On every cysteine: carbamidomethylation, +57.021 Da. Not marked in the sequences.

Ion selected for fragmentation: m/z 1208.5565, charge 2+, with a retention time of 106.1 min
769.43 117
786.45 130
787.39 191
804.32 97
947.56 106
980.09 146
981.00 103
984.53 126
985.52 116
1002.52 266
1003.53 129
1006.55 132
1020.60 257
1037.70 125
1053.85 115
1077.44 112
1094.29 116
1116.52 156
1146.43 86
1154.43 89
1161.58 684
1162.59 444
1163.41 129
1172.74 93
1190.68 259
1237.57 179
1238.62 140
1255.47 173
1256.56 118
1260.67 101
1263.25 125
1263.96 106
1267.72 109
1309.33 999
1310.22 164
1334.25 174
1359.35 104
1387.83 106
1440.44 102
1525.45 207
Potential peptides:
- TFQQN[Deamidated]ASSMCVPDQDTAIRVF (prob. 0.40)
- TFQQ[Deamidated]NASSMCVPDQDTAIRVF (prob. 0.10)
- TFQ[Deamidated]QNASSMCVPDQDTAIRVF (prob. 0.05)
Same sequence; the site is what is uncertain.
Peaks accounted for, taking the likeliest candidate: y10 1161.58, y10 M+1 1162.59, y18++ 1020.60, b11-H2O 1237.57, b11 1255.47, b11-H2O M+1 1238.62, b11 M+1 1256.56, y11 1260.67

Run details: organism=Homo sapiens. Recorded for this sample: method: Orbitrap Fusion Lumos, chymotrypsin digest, CID. The digest was prepared with chymotrypsin. Method used for fragmentation: CID. The fragment scans are low resolution (about ±0.5 m/z).